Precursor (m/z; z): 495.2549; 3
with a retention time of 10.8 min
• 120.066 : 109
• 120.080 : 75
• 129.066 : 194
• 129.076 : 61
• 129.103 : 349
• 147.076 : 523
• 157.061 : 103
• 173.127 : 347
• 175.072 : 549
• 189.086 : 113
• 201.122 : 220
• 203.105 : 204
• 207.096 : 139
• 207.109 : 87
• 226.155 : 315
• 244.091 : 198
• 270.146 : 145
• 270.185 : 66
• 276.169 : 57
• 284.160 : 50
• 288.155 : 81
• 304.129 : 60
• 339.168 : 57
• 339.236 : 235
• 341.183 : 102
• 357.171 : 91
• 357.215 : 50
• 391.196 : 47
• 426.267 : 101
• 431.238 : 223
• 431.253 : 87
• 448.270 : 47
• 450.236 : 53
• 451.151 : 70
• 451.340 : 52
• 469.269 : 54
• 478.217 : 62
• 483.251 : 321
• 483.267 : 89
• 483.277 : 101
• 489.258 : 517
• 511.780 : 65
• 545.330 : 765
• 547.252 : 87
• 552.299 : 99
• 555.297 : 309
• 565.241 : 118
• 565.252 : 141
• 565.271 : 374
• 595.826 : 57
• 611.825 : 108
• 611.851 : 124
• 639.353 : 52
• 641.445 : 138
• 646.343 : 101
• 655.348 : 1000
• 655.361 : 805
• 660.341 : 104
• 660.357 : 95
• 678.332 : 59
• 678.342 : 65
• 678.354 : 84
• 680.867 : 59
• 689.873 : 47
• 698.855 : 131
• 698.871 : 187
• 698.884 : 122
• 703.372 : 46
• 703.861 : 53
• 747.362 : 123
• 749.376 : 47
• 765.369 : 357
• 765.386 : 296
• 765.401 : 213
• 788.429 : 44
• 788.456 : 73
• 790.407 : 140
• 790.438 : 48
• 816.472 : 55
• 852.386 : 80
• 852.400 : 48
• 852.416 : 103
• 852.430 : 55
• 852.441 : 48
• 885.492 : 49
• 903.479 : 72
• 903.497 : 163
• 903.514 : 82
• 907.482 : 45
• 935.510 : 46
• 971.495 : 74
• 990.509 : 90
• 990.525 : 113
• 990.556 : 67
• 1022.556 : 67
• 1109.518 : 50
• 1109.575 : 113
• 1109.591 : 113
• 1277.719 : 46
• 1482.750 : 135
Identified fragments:
120.066,y1 +T
207.096,y2 +S
545.330,y5 +PKI
660.357,y6 +D
788.456,y7 +K
935.510,y8 +F
1022.556,y9 +S
511.780,y9++
1109.591,y10 +S
555.297,y10++
655.348,y12++ +SI
698.871,y13++ +S
175.072,b2 +SS
189.086,y2-H2O
431.253,y4-NH3
646.343,y12-H2O++
689.873,y13-H2O++
157.061,b2-H2O
244.091,b3-H2O
147.076,a2
489.258,parent-H2O+++
270.146,SSI-H2O internal
288.155,SSI internal
341.183,KDP internal
391.196,FKD internal
450.236,SSFK internal
120.080,Imm-F
Ranking:
#1 SSSISSFKDPKIST, 0.99
Precursor error: -9.2 ppm
Bond coverage: 10 of 13
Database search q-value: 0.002
Protein: Plastin-2 (LCP1, P13796)
Position in protein: 535-548
Precursor neutral mass: 1482.743 Da

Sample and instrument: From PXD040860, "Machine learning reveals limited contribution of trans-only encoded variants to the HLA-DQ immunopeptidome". organism=Homo sapiens. Sample conditions: run type: fraction series; strain: IHW09004; material: HLA-homozygous B lymphoblastoid cells; medium: RPMI with 15% fetal bovine serum and sodium pyruvate; extract: HLA-DQ-bound peptides (SPVL3 antibody affinity eluate); fraction: RP-HPLC fraction 19. There was no protease digestion in this experiment. The spectra were recorded on TripleTOF 5600.